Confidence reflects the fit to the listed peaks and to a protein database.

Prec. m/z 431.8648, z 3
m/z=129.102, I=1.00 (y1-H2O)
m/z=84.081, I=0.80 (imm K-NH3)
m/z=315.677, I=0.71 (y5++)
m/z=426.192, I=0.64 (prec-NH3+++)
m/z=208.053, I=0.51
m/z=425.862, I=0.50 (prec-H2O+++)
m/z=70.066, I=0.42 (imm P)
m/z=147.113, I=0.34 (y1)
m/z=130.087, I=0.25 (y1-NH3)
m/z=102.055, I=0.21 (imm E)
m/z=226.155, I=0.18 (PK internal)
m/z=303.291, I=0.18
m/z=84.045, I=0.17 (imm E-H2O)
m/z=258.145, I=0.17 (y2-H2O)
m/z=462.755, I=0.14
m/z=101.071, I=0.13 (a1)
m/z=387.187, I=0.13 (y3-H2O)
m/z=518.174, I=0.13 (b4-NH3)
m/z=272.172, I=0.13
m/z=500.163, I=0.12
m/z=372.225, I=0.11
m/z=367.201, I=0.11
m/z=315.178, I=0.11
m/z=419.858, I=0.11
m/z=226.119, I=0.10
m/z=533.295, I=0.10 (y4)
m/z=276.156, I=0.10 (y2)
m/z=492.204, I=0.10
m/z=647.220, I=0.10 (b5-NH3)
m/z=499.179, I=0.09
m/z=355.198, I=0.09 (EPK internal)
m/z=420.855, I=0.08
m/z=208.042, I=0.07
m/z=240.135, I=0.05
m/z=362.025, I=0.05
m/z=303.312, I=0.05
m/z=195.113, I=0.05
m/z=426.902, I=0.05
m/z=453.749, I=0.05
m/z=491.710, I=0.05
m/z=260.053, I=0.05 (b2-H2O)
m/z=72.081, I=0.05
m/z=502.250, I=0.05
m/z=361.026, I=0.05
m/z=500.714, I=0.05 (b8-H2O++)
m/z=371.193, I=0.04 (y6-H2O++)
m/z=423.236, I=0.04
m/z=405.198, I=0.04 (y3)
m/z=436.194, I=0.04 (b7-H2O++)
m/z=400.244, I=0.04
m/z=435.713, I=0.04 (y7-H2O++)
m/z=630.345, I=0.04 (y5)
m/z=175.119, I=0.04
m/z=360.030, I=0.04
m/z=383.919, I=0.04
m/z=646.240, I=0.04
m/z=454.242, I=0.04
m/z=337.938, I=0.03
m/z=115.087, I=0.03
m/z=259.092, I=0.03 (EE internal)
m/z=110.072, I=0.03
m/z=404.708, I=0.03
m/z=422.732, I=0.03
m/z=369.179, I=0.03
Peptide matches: {"QC[+45.9877]KEEPKEEK": 0.99}
Modified residues: methylthio (MMTS) blocking on C2; Intensity explained: 69%; Cleavages seen: 5 of 9; Precursor neutral mass: 1292.573 Da; Stretches of unproven order: Q1-E5

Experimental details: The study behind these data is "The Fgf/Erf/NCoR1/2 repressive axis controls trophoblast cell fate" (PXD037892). Taxon: Mus musculus. The study asks how Fgf/Erk signalling inhibition in mouse trophoblast stem cells turns the repressor Erf into a partner of the NCoR1/2 co-repressor complex to drive differentiation. Flag-tagged Erf or Tbl1x was pulled down from nuclear extracts of PD0325901-treated cells and interactors were identified by mass spectrometry. These two runs are Tbl1x-3xFlag pull-downs after PD treatment. The sample: strain: TSGFP trophoblast stem cell line; material: trophoblast stem cells; genotype: Tbl1x-3xFlag overexpression; treatment: PD0325901; dose: 3 µM; extract: anti-FLAG co-immunoprecipitation of nuclear extract, on-bead digest; method: Q Exactive HF. The proteins were cleaved with trypsin. For these spectra the fragmentation method was HCD.